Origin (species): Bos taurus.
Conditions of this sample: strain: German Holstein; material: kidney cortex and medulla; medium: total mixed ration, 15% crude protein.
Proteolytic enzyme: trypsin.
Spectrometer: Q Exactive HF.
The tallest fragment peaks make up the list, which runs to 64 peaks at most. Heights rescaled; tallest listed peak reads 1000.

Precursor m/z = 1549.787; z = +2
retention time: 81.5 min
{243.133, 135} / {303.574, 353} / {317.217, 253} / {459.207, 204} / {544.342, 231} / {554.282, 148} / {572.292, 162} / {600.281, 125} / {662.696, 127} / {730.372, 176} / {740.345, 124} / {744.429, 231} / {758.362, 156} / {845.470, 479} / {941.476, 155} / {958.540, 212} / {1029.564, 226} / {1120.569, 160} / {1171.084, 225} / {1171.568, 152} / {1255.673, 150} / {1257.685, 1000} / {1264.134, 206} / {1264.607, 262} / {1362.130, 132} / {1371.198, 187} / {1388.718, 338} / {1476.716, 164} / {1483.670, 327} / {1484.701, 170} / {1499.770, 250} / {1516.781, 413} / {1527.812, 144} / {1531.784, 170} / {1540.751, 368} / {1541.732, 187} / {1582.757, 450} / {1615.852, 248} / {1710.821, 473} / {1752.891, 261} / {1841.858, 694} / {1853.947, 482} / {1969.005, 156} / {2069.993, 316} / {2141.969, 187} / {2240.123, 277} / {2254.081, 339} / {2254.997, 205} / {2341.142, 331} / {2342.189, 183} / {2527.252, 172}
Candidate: LEDTLWTGLTDTHVQMPMAITAENLAVK
Match confidence: secure, 99%
Calculated mass: 3097.5464 Da
Bond coverage: 20 of 27
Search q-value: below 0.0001
Neutral mass: 3097.559 Da
Order taken from the database: L1-E2, G8-T10, P17-M18, A22-E23, N24-L25, A26-V27
Fragment matches: 317.217 [y3] | 544.342 [y5] | 744.429 [y7] | 845.470 [y8] | 958.540 [y9] | 1257.685 [y12] | 1388.718 [y13] | 1516.781 [y14] | 1615.852 [y15] | 1752.891 [y16] | 1853.947 [y17] | 1969.005 [y18] | 2240.123 [y21] | 1120.569 [y21 2+] | 1171.084 [y22 2+] | 2527.252 [y23] | 1264.134 [y23 2+] | 1371.198 [y25 2+] | 243.133 [b2] | 459.207 [b4] | 572.292 [b5] | 758.362 [b6] | 1582.757 [b14] | 1710.821 [b15] | 1841.858 [b16] | 2069.993 [b18] | 2254.081 [b20] | 1476.716 [b27 2+] | 1499.770 [y14-NH3] | 1484.701 [y27-NH3 2+] | 554.282 [b5-H2O] | 730.372 [a6] | 1540.751 [prec-H2O 2+]